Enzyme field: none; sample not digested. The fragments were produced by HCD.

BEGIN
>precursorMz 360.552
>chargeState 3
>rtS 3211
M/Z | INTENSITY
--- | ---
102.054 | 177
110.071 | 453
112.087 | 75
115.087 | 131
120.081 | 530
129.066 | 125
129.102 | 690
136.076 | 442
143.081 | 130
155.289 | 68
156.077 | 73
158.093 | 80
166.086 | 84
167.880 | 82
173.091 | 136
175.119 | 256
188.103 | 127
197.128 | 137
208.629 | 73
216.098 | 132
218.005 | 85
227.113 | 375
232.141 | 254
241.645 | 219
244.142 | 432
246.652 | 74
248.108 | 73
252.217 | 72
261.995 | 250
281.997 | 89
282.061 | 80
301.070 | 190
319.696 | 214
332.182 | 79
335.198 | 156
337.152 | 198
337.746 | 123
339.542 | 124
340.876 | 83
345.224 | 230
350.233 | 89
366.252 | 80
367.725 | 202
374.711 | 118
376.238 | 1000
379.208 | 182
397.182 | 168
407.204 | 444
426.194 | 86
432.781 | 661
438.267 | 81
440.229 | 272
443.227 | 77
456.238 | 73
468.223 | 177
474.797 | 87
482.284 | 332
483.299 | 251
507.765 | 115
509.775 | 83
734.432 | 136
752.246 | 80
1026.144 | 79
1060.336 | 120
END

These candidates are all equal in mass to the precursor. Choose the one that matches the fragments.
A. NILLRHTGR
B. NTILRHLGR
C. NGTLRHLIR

B. b and y ions matched to peaks: 3 for A, 10 for B and 2 for C.

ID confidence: firm, 99%
Peak annotations: y1 (175.119) | y2 (232.141) | y3 (345.224) | y4 (482.284) | y4 2+ (241.645) | y5 2+ (319.696) | y6 2+ (376.238) | y7 2+ (432.781) | y8 2+ (483.299) | b2 (216.098) | y1-NH3 (158.093) | y6-NH3 2+ (367.725) | a2 (188.103) | H immonium (110.071) | R-NH3 immonium (112.087)